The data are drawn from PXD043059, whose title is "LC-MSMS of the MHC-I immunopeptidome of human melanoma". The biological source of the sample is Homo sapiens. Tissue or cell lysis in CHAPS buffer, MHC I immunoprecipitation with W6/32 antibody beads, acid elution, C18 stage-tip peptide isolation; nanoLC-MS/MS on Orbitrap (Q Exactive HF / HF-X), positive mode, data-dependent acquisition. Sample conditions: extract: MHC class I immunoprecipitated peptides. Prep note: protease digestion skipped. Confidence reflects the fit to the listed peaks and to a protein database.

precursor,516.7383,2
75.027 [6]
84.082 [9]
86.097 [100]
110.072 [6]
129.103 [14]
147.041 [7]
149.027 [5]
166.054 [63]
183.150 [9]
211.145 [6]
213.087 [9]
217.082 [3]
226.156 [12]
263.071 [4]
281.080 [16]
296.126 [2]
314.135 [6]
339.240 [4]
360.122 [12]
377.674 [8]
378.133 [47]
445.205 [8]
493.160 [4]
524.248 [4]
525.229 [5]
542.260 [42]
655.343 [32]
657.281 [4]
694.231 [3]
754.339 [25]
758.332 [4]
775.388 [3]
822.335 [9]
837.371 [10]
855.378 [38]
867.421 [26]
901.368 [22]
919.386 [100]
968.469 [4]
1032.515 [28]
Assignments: 166.054 y(1) +M[+15.9949]; 281.080 y(2) +D; 378.133 y(3) +P; 493.160 y(4) +D; 694.231 y(6) +SN; 822.335 y(7) +K; 919.386 y(8) +P; 211.145 b(2) +IP; 339.240 b(3) +K; 655.343 b(6) +SND; 867.421 b(8) +PD; 217.082 y(2)-CH4SO; 263.071 y(2)-H2O; 314.135 y(3)-CH4SO; 360.122 y(3)-H2O; 758.332 y(7)-CH4SO; 901.368 y(8)-H2O; 183.150 a(2); 213.087 DP internal; 226.156 PK internal; 445.205 KSND internal; 542.260 PKSND internal; 84.082 imm(K-NH3); 86.097 imm(L/I)
Candidates:
- IPKSNDPDM[+15.9949] - secure
Chemical formula: C42H69N11O17S
Calculated monoisotopic mass: 1031.4594 Da
Bonds covered: 7 of 8
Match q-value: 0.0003
Measured neutral mass: 1031.462 Da
Stretches of unproven order: S4-N5